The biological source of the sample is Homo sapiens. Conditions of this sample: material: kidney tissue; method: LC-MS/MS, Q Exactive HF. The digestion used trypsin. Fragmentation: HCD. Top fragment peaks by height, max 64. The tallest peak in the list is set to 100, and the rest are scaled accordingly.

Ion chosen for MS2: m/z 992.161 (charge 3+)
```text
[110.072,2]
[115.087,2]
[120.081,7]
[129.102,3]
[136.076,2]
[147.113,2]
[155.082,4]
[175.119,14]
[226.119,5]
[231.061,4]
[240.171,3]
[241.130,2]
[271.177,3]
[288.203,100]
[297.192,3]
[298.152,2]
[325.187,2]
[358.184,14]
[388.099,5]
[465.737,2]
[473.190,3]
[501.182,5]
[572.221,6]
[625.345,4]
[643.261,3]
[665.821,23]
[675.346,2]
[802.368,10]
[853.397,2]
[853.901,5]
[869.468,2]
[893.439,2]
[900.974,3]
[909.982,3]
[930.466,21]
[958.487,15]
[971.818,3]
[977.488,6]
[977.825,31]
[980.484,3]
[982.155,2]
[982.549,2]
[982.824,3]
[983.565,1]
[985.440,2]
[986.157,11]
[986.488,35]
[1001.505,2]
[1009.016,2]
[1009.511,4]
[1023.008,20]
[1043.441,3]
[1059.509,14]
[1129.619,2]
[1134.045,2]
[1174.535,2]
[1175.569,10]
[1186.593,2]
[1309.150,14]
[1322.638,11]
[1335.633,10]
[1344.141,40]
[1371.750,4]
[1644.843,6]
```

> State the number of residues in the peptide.
Residues: 27.

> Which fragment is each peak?
y_1 +R at 175.119; y_2 +L at 288.203; y_6 at 675.346; y_9 +PGT at 930.466; y_9^2 at 465.737; y_10 +E at 1059.509; y_11 +D at 1174.535; y_12^2 +R at 665.821; y_15^2 +ASD at 802.368; y_21^2 at 1175.569; y_24^2 +PGI at 1309.150; b_3 +[+43.0058]-GTR at 358.184; b_6 +PGI at 625.345; b_8 +PF at 869.468; b_9 +L at 982.549; b_10 +F at 1129.619; b_12 +LE at 1371.750; b_15 +ASD at 1644.843; b_16^2 +R at 900.974; b_17^2 +D at 958.487; b_18^2 +E at 1023.008; b_25^2 at 1344.141; y_2-17 at 271.177; b_25-17^2 at 1335.633; precursor-18^3 at 986.157; precursor-17^3 at 986.488; int. PG at 155.082; imm. F at 120.081

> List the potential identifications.
[+43.0058]-GTRPGIPFLFLEASDRDEPGTANSDLR
Confidence: firm, 99%

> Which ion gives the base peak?
m/z 288.203 is assigned as y_2, that is, the last 2 residues (LR), charge 1+.

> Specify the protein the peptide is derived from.
Cadherin-16 (CDH16, O75309), residues 138 to 164.